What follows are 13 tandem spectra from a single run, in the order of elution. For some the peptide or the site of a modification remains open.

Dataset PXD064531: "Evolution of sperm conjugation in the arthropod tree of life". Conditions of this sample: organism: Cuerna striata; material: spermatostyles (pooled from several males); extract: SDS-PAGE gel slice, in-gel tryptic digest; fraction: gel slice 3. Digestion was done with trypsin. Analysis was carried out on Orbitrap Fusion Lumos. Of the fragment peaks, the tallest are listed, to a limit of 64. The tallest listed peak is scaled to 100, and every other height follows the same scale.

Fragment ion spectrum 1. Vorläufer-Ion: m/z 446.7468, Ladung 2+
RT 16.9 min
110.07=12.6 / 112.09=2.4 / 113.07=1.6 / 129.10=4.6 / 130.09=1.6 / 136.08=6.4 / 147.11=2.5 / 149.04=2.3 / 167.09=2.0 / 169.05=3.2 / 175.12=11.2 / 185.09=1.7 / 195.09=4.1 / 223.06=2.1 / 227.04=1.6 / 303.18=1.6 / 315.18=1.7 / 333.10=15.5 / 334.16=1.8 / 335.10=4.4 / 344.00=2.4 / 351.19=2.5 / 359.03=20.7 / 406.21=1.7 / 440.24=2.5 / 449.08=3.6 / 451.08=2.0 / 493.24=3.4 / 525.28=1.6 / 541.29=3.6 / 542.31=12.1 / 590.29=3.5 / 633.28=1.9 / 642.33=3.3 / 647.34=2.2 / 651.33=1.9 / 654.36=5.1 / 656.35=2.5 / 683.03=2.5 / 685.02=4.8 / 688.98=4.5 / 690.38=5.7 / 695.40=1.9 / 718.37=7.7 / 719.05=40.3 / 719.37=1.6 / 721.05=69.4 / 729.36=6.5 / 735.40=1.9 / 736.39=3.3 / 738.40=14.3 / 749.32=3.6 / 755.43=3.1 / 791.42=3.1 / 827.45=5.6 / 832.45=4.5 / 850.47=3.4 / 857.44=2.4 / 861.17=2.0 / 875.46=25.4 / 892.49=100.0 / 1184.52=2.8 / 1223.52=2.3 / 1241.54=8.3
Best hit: not identified
Observed mass: 891.479 Da

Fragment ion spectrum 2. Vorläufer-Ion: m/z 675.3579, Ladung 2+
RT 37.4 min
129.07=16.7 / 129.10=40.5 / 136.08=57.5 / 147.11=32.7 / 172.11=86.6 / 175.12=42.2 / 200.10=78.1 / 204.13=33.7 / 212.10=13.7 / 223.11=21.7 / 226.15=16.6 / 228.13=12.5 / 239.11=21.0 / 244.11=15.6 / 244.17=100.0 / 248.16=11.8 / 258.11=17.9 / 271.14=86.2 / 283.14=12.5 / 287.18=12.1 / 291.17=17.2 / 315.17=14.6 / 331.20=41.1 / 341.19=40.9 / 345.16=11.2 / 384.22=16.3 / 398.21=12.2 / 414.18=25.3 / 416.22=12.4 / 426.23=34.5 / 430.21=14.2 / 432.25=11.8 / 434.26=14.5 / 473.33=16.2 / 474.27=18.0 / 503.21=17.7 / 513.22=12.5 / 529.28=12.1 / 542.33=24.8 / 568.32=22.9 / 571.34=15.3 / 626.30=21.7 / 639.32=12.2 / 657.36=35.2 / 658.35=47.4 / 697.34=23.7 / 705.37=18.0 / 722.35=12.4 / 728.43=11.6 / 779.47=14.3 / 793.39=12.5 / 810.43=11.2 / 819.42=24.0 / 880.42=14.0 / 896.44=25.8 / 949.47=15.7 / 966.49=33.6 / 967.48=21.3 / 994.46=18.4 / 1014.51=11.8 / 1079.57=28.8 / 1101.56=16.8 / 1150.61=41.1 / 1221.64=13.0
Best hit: [+57.0215]-AAALFNHNIHGK
Est. probability: 85%
Alternative assignments: another sequence or form 15%
Bonds covered: 11 of 11
Observed mass: 1348.701 Da
Order taken from the database: none
Fragment matches:
| m/z | ion |
|---|---|
| 129.07 | b1 |
| 129.10 | y1-H2O |
| 147.11 | y1 |
| 172.11 | a2 |
| 200.10 | b2 |
| 204.13 | y2 |
| 271.14 | b3 |
| 341.19 | y3 |
| 384.22 | b4 |
| 513.22 | internal FNHN |
| 568.32 | y5 |
| 705.37 | y6 |
| 819.42 | y7 |
| 896.44 | b8 |
| 949.47 | y8-NH3 |
| 966.49 | y8 |
| 1079.57 | y9 |
| 1150.61 | y10 |
| 1221.64 | y11 |

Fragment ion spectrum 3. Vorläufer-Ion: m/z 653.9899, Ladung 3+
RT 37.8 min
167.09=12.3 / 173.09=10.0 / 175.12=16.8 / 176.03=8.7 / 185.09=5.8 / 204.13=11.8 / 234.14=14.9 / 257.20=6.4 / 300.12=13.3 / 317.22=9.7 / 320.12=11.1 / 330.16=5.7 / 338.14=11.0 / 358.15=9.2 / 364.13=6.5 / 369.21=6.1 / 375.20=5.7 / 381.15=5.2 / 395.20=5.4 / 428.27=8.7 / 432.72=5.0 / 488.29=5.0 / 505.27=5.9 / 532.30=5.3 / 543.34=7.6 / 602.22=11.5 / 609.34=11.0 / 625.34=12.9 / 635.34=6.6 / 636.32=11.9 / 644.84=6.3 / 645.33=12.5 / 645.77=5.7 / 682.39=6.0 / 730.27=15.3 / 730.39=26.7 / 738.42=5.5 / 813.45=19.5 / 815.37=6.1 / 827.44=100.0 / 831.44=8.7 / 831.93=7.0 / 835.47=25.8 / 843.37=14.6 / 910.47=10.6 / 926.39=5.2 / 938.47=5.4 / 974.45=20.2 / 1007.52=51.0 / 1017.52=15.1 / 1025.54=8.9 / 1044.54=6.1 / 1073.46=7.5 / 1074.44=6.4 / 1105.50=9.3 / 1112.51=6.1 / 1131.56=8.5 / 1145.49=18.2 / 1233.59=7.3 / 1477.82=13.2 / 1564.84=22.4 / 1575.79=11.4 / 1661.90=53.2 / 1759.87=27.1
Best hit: EAPSDVKKPT[+79.9663]PPQTTQR
Est. probability: 98%
Alternative assignments: -
Bonds covered: 8 of 16
Observed mass: 1958.948 Da
Order taken from the database: E1-A2, P3-S4, D5-K7, P9-T10, P12-Q13, T14-Q16
Fragment matches:
| m/z | ion |
|---|---|
| 173.09 | a2 |
| 175.12 | y1 |
| 185.09 | internal PS |
| 257.20 | internal KK |
| 300.12 | internal PSD |
| 505.27 | y4 |
| 730.39 | y6 |
| 827.44 | y7 |
| 831.44 | y15-H3PO4(2+) |
| 910.47 | y8-H3PO4 |
| 1007.52 | y9-H3PO4 |
| 1105.50 | y9 |
| 1233.59 | y10 |
| 1477.82 | y13-H3PO4 |
| 1564.84 | y14-H3PO4 |
| 1575.79 | y13 |
| 1661.90 | y15-H3PO4 |
| 1759.87 | y15 |

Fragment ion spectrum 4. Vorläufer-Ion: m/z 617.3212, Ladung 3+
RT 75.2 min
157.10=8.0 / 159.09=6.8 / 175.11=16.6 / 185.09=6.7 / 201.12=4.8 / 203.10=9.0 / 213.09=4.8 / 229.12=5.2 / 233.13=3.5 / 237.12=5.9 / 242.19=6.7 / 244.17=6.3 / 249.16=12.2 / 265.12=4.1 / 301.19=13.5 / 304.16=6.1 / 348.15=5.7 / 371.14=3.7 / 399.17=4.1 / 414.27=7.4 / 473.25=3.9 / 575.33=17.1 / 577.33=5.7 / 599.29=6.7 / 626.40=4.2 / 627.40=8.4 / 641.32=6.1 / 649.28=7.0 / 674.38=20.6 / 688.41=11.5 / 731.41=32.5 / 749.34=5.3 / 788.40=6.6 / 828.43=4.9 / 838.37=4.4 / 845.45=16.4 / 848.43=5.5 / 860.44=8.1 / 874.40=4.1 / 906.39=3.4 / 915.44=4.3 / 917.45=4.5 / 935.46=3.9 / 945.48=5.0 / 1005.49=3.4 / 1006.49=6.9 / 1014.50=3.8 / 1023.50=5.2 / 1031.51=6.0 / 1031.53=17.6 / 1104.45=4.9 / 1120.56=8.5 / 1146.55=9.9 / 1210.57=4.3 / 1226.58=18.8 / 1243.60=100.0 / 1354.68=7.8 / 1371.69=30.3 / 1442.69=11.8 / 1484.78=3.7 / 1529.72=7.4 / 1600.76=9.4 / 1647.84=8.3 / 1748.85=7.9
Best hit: TTYLKPDWNGPYLGPK
Est. probability: 99%
Alternative assignments: -
Bonds covered: 13 of 15
Observed mass: 1848.942 Da
Order taken from the database: P15-K16
Fragment matches:
| m/z | ion |
|---|---|
| 159.09 | immonium W |
| 175.11 | a2 |
| 185.09 | b2-H2O |
| 203.10 | b2 |
| 213.09 | internal PD |
| 237.12 | internal TY-CO |
| 242.19 | internal LK |
| 244.17 | y2 |
| 265.12 | internal TY |
| 301.19 | y3 |
| 348.15 | b3-H2O |
| 414.27 | y4 |
| 577.33 | y5 |
| 674.38 | y6 |
| 731.41 | y7 |
| 828.43 | y8-NH3 |
| 845.45 | y8 |
| 1005.49 | b8 |
| 1014.50 | y9-NH3 |
| 1031.53 | y9 |
| 1146.55 | y10 |
| 1226.58 | y11-NH3 |
| 1243.60 | y11 |
| 1354.68 | y12-NH3 |
| 1371.69 | y12 |
| 1484.78 | y13 |
| 1647.84 | y14 |

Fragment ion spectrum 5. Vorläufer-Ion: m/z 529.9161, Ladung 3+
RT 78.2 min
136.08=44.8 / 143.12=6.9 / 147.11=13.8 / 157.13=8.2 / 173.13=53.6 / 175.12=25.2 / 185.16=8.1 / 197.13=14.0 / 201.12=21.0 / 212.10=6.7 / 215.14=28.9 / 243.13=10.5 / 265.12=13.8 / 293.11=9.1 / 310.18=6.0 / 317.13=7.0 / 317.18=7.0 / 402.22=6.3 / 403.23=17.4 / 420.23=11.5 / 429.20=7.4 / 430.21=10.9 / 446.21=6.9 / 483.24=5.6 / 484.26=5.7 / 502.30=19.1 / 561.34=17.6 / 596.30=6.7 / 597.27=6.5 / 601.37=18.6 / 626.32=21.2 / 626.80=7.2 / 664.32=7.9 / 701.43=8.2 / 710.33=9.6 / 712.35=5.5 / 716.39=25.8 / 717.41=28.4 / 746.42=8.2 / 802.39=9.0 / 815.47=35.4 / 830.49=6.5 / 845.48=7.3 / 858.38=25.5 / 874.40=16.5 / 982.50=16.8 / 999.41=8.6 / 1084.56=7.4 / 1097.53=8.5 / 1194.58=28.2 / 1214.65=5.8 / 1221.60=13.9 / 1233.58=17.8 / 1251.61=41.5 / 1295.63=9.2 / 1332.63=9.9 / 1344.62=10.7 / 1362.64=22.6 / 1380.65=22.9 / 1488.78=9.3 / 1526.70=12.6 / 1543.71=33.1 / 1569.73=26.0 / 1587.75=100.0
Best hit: YETPDNLGVSSVLR with a calcium ion in place of two protons (+37.947 Da) (unlocalised)
Est. probability: 40%
Alternative assignments: another sequence or form 60%
Observed mass: 1586.726 Da
Fragment matches:
| m/z | ion |
|---|---|
| 136.08 | immonium Y |
| 175.12 | y1 |
| 265.12 | a2 |
| 293.11 | b2 |
| 561.34 | y5 |
| 1097.53 | y10 |
| 1194.58 | y11 |
| 1295.63 | y12 |

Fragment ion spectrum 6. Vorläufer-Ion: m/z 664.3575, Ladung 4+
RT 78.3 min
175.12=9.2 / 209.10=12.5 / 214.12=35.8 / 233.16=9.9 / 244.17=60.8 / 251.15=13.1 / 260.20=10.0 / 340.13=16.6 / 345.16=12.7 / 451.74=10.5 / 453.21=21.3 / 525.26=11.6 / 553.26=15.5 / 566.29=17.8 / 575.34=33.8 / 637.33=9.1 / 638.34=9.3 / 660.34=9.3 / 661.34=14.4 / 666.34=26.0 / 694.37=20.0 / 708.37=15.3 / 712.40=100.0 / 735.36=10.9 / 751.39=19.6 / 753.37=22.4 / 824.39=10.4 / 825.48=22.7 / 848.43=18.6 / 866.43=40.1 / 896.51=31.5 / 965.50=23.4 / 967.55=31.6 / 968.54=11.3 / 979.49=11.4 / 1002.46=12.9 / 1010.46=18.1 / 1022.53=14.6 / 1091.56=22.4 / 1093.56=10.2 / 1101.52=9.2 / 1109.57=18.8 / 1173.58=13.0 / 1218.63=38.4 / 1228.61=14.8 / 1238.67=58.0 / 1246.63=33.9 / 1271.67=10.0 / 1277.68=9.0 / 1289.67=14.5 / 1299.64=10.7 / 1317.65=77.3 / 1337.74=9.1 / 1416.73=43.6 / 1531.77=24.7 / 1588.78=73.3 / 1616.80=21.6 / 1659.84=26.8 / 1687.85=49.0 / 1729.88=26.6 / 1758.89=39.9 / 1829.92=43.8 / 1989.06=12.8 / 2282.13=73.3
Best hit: VNMAHLSIVGSHAVN[+0.9840]GVAAIHSDIIK
Est. probability: 95%
Alternative assignments: -
Bonds covered: 19 of 25
Observed mass: 2653.401 Da
Order taken from the database: V1-N2, A4-H5, I8-G10, S22-D23, I25-K26
Fragment matches:
| m/z | ion |
|---|---|
| 209.10 | internal AH |
| 214.12 | b2 |
| 251.15 | internal HL |
| 260.20 | y2 |
| 345.16 | b3 |
| 453.21 | internal IHSD |
| 525.26 | a5 |
| 553.26 | b5 |
| 575.34 | y5 |
| 638.34 | a6 |
| 666.34 | b6 |
| 712.40 | y6 |
| 735.36 | b7-H2O |
| 753.37 | b7 |
| 825.48 | y7 |
| 848.43 | b8-H2O |
| 896.51 | y8 |
| 967.55 | y9 |
| 1022.53 | b10 |
| 1091.56 | b11-H2O |
| 1109.57 | b11 |
| 1228.61 | b12-H2O |
| 1238.67 | y12 |
| 1246.63 | b12 |
| 1289.67 | a13 |
| 1317.65 | b13 |
| 1337.74 | y13 |
| 1416.73 | b14 |
| 1531.77 | b15 |
| 1588.78 | b16 |
| 1687.85 | b17 |
| 1758.89 | b18 |
| 1829.92 | b19 |
| 1989.06 | y20 |
| 2282.13 | b23 |

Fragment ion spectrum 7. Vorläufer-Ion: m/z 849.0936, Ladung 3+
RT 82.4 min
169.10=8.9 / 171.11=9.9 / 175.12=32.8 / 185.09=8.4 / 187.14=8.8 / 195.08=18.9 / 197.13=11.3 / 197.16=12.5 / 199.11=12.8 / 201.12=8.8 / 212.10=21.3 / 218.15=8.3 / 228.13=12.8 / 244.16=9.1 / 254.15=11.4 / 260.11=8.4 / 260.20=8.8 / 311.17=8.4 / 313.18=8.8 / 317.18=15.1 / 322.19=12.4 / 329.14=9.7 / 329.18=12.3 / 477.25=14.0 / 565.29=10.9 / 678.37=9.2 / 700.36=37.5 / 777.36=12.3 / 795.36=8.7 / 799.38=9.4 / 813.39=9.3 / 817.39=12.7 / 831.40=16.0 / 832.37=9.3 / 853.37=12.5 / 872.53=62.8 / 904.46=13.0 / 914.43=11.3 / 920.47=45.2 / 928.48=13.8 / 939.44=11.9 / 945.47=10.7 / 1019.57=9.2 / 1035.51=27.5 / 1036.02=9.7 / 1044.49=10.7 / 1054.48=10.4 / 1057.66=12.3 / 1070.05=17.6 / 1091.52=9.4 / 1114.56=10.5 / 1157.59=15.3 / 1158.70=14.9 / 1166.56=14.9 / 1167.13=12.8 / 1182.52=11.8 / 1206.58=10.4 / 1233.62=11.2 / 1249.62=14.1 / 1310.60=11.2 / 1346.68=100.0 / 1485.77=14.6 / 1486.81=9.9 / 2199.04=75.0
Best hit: K[+57.0215]IEFDSYMKPTLDLELNEFR
Est. probability: 25%
Alternative assignments: [+57.0215]-KIEFDSYMKPTLDLELNEFR 15%; another sequence or form 60%
Localization is not certain.
Observed mass: 2544.259 Da
Fragment matches, taking the likeliest candidate:
| m/z | ion |
|---|---|
| 175.12 | y1 |
| 322.19 | y2 |
| 678.37 | y5 |
| 777.36 | b6 |
| 813.39 | b13(2+) |
| 920.47 | y7 |
| 928.48 | y15(2+) |
| 1035.51 | y8 |
| 1054.48 | b8-NH3 |
| 1249.62 | y10 |
| 1346.68 | y11 |

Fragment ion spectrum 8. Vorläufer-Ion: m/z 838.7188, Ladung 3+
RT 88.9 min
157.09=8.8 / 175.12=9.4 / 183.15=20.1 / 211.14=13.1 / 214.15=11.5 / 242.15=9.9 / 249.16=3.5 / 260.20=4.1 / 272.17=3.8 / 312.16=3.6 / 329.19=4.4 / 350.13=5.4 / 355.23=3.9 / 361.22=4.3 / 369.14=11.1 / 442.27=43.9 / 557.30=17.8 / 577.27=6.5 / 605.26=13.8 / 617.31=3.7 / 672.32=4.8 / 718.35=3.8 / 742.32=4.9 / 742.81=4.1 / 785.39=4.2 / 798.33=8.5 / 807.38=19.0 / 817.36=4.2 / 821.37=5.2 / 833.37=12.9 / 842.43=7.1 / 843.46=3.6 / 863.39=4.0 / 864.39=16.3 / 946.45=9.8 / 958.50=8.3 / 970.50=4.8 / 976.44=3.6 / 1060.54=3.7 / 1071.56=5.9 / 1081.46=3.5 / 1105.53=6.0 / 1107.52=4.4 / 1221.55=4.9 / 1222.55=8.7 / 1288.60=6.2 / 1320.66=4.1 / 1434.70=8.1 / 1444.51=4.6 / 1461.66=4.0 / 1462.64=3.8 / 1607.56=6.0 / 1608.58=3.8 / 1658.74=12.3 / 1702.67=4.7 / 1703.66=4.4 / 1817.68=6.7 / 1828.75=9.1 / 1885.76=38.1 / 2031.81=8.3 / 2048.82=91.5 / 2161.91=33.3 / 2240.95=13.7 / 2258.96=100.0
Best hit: GVVPLYGTEDEC[+57.0215]TTQGLDDLGPR and a sodium ion in place of a proton (+21.982 Da), position not fixed by the fragments
Est. probability: 90%
Alternative assignments: -
Observed mass: 2513.135 Da
Fragment matches:
| m/z | ion |
|---|---|
| 175.12 | y1 |
| 183.15 | internal PL-CO |
| 211.14 | internal PL |
| 272.17 | y2 |
| 312.16 | y3-NH3 |
| 329.19 | y3 |
| 442.27 | y4 |
| 557.30 | y5 |
| 672.32 | y6 |
| 742.32 | y13(2+) |
| 842.43 | y8 |
| 970.50 | y9 |
| 1081.46 | y19(2+) |
| 1828.75 | y16 |
| 1885.76 | y17 |
| 2031.81 | y18-NH3 |
| 2048.82 | y18 |
| 2161.91 | y19 |
| 2240.95 | y20-H2O |
| 2258.96 | y20 |

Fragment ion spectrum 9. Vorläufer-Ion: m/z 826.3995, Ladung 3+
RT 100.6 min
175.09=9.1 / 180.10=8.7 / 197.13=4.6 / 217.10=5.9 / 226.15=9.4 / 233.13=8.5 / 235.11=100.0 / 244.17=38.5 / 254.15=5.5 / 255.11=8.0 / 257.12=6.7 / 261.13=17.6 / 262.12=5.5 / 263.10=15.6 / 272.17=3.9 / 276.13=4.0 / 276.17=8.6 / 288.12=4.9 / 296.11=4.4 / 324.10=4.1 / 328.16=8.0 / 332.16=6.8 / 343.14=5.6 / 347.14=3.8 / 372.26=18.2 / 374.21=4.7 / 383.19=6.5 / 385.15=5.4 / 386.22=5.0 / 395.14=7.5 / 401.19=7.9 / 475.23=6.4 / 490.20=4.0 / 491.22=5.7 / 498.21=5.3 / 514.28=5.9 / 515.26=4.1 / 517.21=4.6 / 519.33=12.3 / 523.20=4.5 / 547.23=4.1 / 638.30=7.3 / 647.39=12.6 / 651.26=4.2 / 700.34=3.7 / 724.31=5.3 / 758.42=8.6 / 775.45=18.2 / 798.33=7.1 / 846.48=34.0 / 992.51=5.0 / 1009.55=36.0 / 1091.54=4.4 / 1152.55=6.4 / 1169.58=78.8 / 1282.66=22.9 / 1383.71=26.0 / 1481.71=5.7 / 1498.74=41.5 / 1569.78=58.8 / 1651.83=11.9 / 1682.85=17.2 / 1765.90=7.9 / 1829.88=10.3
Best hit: DFN[+0.9840]GNLMLADTLC[+57.0215]YAQQFKPK at M+2
Est. probability: 65%
Alternative assignments: DFNGN[+0.9840]LMLADTLC[+57.0215]YAQQFKPK at M+2 15%; DFNGNLMLADTLC[+57.0215]YAQQFKPK at M+3 10%
Either deamidation, or the instrument picked a heavier isotope.
Observed mass: 2476.177 Da (M+2 peak)
Fragment matches, taking the likeliest candidate:
| m/z | ion |
|---|---|
| 226.15 | y2-H2O |
| 235.11 | a2 |
| 244.17 | y2 |
| 257.12 | internal QQ |
| 263.10 | b2 |
| 276.13 | internal QF |
| 276.17 | internal FK |
| 288.12 | internal ADT |
| 296.11 | internal C[+57.0215]Y-CO |
| 324.10 | internal C[+57.0215]Y |
| 328.16 | internal AQQ |
| 372.26 | y3 |
| 395.14 | internal C[+57.0215]YA |
| 475.23 | internal AQQF |
| 490.20 | internal DTLC[+57.0215] |
| 491.22 | internal YAQQ |
| 519.33 | y4 |
| 523.20 | internal C[+57.0215]YAQ |
| 647.39 | y5 |
| 758.42 | y6-NH3 |
| 775.45 | y6 |
| 846.48 | y7 |
| 992.51 | y8-NH3 |
| 1009.55 | y8 |
| 1152.55 | y9-NH3 |
| 1169.58 | y9 |
| 1282.66 | y10 |
| 1383.71 | y11 |
| 1481.71 | y12-NH3 |
| 1498.74 | y12 |
| 1569.78 | y13 |
| 1682.85 | y14 |

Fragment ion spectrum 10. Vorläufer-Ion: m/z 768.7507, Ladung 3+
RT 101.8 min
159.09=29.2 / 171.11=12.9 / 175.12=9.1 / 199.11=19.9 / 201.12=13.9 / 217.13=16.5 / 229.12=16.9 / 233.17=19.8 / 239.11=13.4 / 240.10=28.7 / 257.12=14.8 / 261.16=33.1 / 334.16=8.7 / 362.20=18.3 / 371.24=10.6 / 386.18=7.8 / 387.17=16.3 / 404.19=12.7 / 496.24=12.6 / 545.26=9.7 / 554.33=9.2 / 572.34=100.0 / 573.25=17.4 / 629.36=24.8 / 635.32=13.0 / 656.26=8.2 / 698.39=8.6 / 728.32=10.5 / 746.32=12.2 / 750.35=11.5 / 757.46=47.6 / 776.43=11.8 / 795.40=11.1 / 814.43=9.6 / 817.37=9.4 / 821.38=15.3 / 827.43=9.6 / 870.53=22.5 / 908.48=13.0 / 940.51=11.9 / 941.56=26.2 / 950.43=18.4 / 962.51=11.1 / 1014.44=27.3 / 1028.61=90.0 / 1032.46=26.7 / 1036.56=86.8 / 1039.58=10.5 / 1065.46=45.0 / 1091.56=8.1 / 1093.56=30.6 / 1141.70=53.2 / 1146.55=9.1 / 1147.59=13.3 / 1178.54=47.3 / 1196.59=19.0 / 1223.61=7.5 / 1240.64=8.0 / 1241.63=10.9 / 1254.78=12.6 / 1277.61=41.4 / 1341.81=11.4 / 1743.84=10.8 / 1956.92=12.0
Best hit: QQFWSSAQSLLSAIK[+57.0215]PIGASK
Est. probability: 75%
Alternative assignments: another sequence or form 25%
Observed mass: 2303.230 Da
Fragment matches:
| m/z | ion |
|---|---|
| 159.09 | immonium W |
| 171.11 | internal IG |
| 201.12 | internal SL |
| 239.11 | b2-H2O |
| 240.10 | b2-NH3 |
| 257.12 | b2 |
| 334.16 | internal FW |
| 362.20 | y4 |
| 386.18 | b3-H2O |
| 387.17 | b3-NH3 |
| 404.19 | b3 |
| 554.33 | y6-H2O |
| 572.34 | y6 |
| 573.25 | b4-NH3 |
| 746.32 | b6-H2O |
| 757.46 | y7 |
| 817.37 | b7-H2O |
| 870.53 | y8 |
| 1028.61 | y10 |
| 1032.46 | b9-H2O |
| 1141.70 | y11 |
| 1254.78 | y12 |
| 1341.81 | y13 |

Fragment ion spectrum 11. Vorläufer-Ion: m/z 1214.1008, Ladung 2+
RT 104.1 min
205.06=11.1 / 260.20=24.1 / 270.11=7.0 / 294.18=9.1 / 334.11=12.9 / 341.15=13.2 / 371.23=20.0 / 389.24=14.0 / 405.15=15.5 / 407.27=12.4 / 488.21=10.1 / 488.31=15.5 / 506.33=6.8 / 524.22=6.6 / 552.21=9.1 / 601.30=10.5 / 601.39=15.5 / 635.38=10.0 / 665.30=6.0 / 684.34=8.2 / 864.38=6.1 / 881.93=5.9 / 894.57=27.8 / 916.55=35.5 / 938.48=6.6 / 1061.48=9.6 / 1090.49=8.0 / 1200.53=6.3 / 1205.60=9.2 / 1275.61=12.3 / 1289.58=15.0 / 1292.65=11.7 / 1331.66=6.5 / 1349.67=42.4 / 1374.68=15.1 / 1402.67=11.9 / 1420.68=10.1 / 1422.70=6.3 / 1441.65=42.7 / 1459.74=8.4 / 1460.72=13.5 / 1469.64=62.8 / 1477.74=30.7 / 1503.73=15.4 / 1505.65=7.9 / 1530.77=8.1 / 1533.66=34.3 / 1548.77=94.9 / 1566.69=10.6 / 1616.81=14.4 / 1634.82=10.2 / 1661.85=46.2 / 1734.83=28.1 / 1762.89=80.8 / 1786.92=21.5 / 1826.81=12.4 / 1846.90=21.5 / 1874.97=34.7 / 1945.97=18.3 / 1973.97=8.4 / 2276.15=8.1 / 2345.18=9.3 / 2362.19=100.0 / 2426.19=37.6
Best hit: GM[+15.9949]EAFLTIAQGSC[+57.0215]EPPVLVELK plus a sodium ion in place of a proton (+21.982 Da), site not determined
Est. probability: 90%
Alternative assignments: -
Observed mass: 2426.187 Da
Fragment matches:
| m/z | ion |
|---|---|
| 205.06 | b2 |
| 260.20 | y2 |
| 270.11 | b3-CH4SO |
| 294.18 | internal PPV |
| 334.11 | b3 |
| 341.15 | b4-CH4SO |
| 371.23 | y3-H2O |
| 389.24 | y3 |
| 405.15 | b4 |
| 407.27 | internal PPVL |
| 488.21 | b5-CH4SO |
| 488.31 | y4 |
| 506.33 | internal PPVLV |
| 552.21 | b5 |
| 601.30 | b6-CH4SO |
| 601.39 | y5 |
| 635.38 | internal PPVLVE |
| 665.30 | b6 |
| 894.57 | y8 |
| 1061.48 | b10-NH3 |
| 1275.61 | y11-NH3 |
| 1292.65 | y11 |
| 1331.66 | y12-H2O |
| 1349.67 | y12 |
| 1459.74 | y13-H2O |
| 1460.72 | y13-NH3 |
| 1469.64 | b14-CH4SO |
| 1477.74 | y13 |
| 1530.77 | y14-H2O |
| 1548.77 | y14 |
| 1566.69 | b15-CH4SO |
| 1661.85 | y15 |
| 1762.89 | y16 |
| 1826.81 | b17 |

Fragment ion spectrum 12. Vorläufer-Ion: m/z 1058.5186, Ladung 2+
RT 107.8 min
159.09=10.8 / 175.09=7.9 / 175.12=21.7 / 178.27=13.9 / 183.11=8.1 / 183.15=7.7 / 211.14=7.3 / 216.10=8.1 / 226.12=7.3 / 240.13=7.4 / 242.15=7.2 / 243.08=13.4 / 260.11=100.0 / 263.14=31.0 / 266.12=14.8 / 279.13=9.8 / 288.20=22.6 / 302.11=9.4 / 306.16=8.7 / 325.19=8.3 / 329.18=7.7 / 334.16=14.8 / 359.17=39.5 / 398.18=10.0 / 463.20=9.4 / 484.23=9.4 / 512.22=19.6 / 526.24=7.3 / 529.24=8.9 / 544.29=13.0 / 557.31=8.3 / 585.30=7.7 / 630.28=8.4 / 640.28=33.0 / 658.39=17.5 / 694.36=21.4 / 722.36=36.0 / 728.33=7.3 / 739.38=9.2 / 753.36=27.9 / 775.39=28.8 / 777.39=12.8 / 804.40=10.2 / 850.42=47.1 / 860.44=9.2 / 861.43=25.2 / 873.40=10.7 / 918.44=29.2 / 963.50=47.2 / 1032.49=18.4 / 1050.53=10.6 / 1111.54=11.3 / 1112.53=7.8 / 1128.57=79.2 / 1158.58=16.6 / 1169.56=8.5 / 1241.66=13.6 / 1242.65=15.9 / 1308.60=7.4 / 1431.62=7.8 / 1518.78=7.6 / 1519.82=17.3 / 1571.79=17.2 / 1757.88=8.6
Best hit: MQVWDSQLPIGGPYHQIF
Est. probability: 99%
Alternative assignments: -
Bonds covered: 9 of 17
Observed mass: 2115.023 Da
Peptide ends: one end was not made by the enzyme
Order taken from the database: M1-Q2, D5-Q7, P9-I10, P13-Y14, H15-F18
Fragment matches:
| m/z | ion |
|---|---|
| 243.08 | b2-NH3 |
| 260.11 | b2 |
| 325.19 | internal PIGG |
| 329.18 | internal SQL |
| 359.17 | b3 |
| 398.18 | internal PYH |
| 526.24 | internal PYHQ |
| 544.29 | y4 |
| 777.39 | y14-H2O(2+) |
| 804.40 | y6 |
| 861.43 | y7 |
| 918.44 | y8 |
| 1111.54 | y10-NH3 |
| 1128.57 | y10 |
| 1241.66 | y11 |
| 1571.79 | y14 |
| 1757.88 | y15 |

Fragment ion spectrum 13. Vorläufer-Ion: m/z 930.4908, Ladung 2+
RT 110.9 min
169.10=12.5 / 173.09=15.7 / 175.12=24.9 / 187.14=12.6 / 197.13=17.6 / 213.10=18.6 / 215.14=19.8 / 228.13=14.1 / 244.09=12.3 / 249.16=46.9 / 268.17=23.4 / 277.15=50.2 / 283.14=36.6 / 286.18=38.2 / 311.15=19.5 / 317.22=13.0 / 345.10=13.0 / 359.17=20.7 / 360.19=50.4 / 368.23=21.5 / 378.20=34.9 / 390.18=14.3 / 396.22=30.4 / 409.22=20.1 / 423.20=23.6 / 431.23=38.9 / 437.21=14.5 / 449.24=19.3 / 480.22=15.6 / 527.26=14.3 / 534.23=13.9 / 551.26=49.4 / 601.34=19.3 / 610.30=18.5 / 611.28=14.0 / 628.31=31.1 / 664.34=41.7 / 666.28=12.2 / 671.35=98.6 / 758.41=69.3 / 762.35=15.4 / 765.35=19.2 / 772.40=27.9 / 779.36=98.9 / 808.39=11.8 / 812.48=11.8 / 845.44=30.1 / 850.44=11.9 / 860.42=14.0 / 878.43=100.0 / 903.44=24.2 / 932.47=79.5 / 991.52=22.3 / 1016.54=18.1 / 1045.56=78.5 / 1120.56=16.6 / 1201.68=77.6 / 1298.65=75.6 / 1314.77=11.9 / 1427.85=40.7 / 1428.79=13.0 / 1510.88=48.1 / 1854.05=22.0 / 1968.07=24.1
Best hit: YLTALPANIMTPTIFGH
Est. probability: 99%
Alternative assignments: -
Bonds covered: 9 of 16
Observed mass: 1858.967 Da
Peptide ends: one end was not made by the enzyme
Order taken from the database: Y1-L2, P6-N8, P12-F15, G16-H17
Fragment matches:
| m/z | ion |
|---|---|
| 213.10 | y2 |
| 249.16 | a2 |
| 268.17 | internal LTA-H2O |
| 277.15 | b2 |
| 283.14 | internal PAN |
| 286.18 | internal LTA |
| 360.19 | b3-H2O |
| 378.20 | b3 |
| 396.22 | internal LPAN |
| 431.23 | b4-H2O |
| 449.24 | b4 |
| 527.26 | internal PANIM |
| 628.31 | internal PANIMT |
| 671.35 | y6 |
| 772.40 | y7 |
| 903.44 | y8 |
| 1016.54 | y9 |
| 1298.65 | y12 |